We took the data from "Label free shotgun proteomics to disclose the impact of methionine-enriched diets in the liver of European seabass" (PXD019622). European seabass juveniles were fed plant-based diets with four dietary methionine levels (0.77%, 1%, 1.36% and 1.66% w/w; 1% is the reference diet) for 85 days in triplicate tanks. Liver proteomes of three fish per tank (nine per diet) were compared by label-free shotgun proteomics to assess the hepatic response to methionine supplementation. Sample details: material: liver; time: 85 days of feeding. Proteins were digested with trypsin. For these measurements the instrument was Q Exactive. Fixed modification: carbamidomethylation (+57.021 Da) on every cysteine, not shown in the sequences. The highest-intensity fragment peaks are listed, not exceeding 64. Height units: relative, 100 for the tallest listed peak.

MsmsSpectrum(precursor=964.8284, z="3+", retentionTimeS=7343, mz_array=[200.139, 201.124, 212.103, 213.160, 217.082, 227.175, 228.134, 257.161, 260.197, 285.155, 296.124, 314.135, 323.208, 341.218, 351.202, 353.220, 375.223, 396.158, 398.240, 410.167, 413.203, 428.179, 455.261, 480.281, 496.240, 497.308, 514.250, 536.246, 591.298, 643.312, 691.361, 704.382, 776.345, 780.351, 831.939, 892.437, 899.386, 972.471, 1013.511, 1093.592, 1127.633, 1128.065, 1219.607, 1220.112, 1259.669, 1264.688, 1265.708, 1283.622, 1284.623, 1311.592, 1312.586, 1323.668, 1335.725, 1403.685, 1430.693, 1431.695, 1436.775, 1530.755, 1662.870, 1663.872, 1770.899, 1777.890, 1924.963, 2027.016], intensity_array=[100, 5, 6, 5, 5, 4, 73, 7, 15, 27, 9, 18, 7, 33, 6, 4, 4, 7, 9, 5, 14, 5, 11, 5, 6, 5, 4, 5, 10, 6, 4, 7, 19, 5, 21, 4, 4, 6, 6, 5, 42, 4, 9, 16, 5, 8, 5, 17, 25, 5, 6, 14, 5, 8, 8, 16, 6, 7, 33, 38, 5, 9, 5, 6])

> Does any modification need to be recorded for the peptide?
The answer is no.

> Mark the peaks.
- 200.139: a2+
- 201.124: internal-VT
- 212.103: internal-NP
- 213.160: internal-LV
- 217.082: internal-SE
- 227.175: internal-IL
- 228.134: b2+
- 260.197: y2+
- 296.124: internal-PSE-H2O
- 314.135: internal-PSE
- 323.208: b3-H2O+
- 341.218: b3+
- 375.223: y3+
- 413.203: internal-PSEV
- 428.179: internal-NPSE
- 455.261: b4+
- 514.250: internal-PSEVT
- 536.246: internal-PETAH
- 591.298: y5+
- 704.382: y6+
- 831.939: y15++
- 1013.511: y18++
- 1127.633: y10+
- 1219.607: y22++
- 1220.112: y22++ isotope
- 1264.688: y11+
- 1335.725: y12+
- 1436.775: y13+
- 1662.870: y15+
- 1663.872: y15+ isotope
- 1777.890: y16+
- 1924.963: y17+

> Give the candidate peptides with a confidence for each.
NILNPSEVTFDPETAHPNLVLSEDLK 99%

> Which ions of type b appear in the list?
b2, b3 and b4.

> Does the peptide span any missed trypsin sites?
No missed cleavages.

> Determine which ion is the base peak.
It is a2+ at m/z 200.139: the first 2 residues (NI), charge 1+, minus CO.

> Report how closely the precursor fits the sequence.
Using the theoretical m/z of 964.8257, one obtains an error of +2.8 ppm.